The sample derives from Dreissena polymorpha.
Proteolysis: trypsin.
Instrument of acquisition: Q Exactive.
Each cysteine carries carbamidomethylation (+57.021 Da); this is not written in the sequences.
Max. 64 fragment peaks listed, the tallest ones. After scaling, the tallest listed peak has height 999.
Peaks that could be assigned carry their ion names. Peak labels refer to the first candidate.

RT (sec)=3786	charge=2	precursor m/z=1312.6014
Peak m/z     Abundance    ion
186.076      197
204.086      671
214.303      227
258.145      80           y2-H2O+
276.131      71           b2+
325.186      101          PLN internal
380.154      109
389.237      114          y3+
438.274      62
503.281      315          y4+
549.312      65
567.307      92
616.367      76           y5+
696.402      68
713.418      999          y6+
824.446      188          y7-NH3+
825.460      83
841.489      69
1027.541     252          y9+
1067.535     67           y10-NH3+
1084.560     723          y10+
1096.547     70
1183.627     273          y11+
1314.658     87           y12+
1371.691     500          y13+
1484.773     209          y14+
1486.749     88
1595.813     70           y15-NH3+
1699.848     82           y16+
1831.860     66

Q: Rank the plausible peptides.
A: FQNGM(ox)GCNSQLGMVGGEQPLNLEK (99%)

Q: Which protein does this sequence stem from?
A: Metalloendopeptidase (DPMN_132826, A0A9D4FVU7), residues 181 to 204.

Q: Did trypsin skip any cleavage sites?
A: There are none.

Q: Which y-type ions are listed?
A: y3, y4, y5, y6, y9, y10, y11, y12, y13, y14 and y16.